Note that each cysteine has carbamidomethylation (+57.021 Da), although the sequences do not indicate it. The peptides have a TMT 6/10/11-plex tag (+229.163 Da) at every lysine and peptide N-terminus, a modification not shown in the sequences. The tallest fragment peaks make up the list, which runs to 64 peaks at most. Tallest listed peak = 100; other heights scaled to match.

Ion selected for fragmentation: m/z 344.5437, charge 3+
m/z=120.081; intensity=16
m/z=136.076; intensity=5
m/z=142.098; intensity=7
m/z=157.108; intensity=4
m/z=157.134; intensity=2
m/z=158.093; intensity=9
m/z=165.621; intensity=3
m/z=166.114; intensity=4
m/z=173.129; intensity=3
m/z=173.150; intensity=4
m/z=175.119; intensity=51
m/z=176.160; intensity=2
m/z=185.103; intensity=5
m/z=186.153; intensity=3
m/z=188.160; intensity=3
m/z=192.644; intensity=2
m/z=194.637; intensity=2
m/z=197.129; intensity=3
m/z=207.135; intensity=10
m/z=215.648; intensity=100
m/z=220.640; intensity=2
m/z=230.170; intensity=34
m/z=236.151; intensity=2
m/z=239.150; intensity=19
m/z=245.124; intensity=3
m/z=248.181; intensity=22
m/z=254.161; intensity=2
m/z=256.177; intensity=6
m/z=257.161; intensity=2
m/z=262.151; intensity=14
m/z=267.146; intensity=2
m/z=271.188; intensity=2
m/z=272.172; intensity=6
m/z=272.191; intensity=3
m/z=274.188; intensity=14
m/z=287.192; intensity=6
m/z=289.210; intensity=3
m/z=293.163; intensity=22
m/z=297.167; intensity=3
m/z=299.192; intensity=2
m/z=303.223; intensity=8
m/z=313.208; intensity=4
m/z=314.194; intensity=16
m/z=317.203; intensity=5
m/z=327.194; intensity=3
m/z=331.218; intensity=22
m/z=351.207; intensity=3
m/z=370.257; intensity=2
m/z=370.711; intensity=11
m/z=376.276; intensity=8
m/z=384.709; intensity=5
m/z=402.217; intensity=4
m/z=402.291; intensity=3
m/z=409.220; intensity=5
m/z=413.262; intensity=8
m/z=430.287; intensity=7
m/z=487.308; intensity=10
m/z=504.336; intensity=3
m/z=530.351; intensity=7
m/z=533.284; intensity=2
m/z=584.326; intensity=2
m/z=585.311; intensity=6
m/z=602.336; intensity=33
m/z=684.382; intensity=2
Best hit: TVGDVRR - 95%
Calculated monoisotopic mass: 1030.6086 Da
Bond coverage: 6 of 6
Taxon: Homo sapiens
Order taken from the database: none
Fragment ions: 157.108 = y1-H2O, 158.093 = y1-NH3, 166.114 = y2^2, 175.119 = y1, 207.135 = y3-NH3^2, 215.648 = y3^2, 230.170 = tag ion, 256.177 = internal-VR, 293.163 = y5-NH3^2, 303.223 = a1, 313.208 = y2-H2O, 314.194 = y2-NH3, 331.218 = b1, 351.207 = y6^2, 402.291 = a2, 413.262 = y3-NH3, 430.287 = b2, 487.308 = b3, 584.326 = b4-H2O, 585.311 = y5-NH3, 602.336 = b4, 684.382 = y6-NH3

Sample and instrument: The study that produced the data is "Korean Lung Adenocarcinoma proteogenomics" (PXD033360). Origin (species): Homo sapiens. Protein digestion was performed with trypsin. The measurements used Q Exactive as the mass spectrometer and HCD for fragmentation.